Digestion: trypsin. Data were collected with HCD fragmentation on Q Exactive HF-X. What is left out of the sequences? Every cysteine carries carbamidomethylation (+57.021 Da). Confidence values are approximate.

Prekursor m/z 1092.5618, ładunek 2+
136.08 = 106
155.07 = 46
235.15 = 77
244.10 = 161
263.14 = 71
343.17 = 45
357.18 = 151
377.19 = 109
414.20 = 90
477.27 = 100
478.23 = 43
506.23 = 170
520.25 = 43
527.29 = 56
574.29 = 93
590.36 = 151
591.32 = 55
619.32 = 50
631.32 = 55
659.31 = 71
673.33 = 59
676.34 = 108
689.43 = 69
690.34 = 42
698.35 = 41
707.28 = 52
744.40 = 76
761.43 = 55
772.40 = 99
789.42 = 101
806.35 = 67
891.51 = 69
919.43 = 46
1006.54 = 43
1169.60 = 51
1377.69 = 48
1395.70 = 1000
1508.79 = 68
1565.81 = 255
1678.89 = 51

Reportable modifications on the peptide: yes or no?
No.

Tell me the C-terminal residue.
Residue: lysine (K).

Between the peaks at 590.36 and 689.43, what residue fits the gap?
It works out to 99.07, which fits valine (V) (residue mass 99.07).

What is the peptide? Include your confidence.
YVNELGLPEYDAMVLTQTK
Reliability: almost certain
Other candidates: none in contention

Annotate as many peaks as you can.
1395.70  y(12)
1565.81  y(14)
506.23  b(4)
244.10  internal NE
357.18  internal NEL
590.36  y(5)
377.19  b(3)
676.34  b(6)
136.08  imm Y
789.42  b(7)
477.27  y(4)
772.40  b(7)-NH3
414.20  internal NELG
235.15  a(2)
659.31  b(6)-NH3
263.14  b(2)
891.51  y(8)
689.43  y(6)
1508.79  y(13)
761.43  a(7)
591.32  a(5)
707.28  internal PEYDAM
1169.60  y(10)
1678.89  y(15)
619.32  b(5)
1377.69  y(12)-H2O
343.17  internal VNE
1006.54  y(9)
698.35  y(12)++

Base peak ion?
The m/z 1395.70 peak is y(12), meaning the last 12 residues (PEYDAMVLTQTK), charge 1+.

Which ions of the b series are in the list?
b2, b3, b4, b5, b6 and b7.

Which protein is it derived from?
Aspartyl/glutamyl-tRNA(Asn/Gln) amidotransferase subunit B (gatB, A0AAW9JTS0, Carnobacterium maltaromaticum), residues 304 to 322.

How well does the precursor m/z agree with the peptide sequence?
The computed m/z is 1092.5483; the error is therefore +12.4 ppm.